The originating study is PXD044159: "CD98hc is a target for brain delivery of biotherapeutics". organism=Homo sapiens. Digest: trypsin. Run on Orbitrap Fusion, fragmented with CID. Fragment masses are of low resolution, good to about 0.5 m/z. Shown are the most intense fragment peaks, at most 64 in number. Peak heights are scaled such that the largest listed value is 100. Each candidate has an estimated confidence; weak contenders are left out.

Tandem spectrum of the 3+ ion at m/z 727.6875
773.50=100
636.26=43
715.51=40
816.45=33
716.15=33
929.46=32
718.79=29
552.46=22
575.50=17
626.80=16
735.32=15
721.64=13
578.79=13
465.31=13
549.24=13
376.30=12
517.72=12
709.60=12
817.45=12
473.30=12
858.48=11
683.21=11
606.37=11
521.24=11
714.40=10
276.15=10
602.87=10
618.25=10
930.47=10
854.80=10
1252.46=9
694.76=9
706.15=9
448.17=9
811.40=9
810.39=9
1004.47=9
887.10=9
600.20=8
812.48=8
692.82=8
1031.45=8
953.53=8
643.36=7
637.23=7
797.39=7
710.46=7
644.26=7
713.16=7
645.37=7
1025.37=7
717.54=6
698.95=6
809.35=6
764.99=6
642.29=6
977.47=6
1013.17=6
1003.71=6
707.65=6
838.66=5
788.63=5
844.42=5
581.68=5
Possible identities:
1. (tmt)-GFGDPLIC(cam)DNQVSTGDTR - confident, 99%
Modifications: a TMT 6/10/11-plex tag on the N-terminus and carbamidomethylation on C8; Chemical formula: C88[13C]4H146N25[15N]O33S; Mass error: +1.6 ppm; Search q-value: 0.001; From protein: Agrin (AGRN, O00468)
Assignments: 276.15 -> y2; 448.17 -> y4; 473.30 -> b3-H2O; 549.24 -> y5; 602.87 -> b9++; 606.37 -> b4; 626.80 -> y11++; 636.26 -> y6; 637.23 -> y6 iso1; 683.21 -> y12++; 721.64 -> p-H2O+++; 735.32 -> y7; 773.50 -> b12++; 788.63 -> y14++; 816.45 -> b6; 817.45 -> b6 iso1; 858.48 -> b14-H2O++; 887.10 -> b15-H2O++; 929.46 -> b7; 930.47 -> b7 iso1; 953.53 -> b16++; 977.47 -> y9; 1252.46 -> y11